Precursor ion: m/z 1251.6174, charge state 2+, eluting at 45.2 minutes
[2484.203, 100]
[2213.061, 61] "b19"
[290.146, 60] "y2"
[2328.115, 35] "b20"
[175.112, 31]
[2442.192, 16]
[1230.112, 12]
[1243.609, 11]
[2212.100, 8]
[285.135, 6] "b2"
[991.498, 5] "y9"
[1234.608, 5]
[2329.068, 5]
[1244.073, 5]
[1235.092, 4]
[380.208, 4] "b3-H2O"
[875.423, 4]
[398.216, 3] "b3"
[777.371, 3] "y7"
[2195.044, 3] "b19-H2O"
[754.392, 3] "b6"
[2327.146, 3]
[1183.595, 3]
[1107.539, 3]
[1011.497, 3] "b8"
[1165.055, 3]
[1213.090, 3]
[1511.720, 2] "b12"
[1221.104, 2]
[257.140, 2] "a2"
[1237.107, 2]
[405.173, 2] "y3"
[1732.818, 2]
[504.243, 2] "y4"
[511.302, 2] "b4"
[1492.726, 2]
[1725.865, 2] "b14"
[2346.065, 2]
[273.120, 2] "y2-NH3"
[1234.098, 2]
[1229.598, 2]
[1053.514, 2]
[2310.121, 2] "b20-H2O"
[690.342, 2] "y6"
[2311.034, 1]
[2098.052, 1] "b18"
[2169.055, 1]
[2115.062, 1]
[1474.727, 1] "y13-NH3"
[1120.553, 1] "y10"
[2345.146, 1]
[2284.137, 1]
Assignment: HFILNEQETNRETISSVVDDR
Confidence in the match: 99%
Molecular formula: C105H168N32O39
Calculated mass: 2501.2146 Da
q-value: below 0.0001
Observed mass: 2501.220 Da
Order not fixed by the main ion series: H1-F2, N5-E6, Q7-E8, T9-R11, T13-I14, S16-V17

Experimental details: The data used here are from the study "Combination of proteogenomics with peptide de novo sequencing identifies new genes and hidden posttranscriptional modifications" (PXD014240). The biological material was derived from Sordaria macrospora. Experimental condition: strain: R19027 (wild type); genotype: wild type; genome: PRJNA391581; material: mycelium; time: 7 days; medium: BMM liquid medium; method: trypsin digestion, pH 8. Enzyme used for proteolysis: trypsin.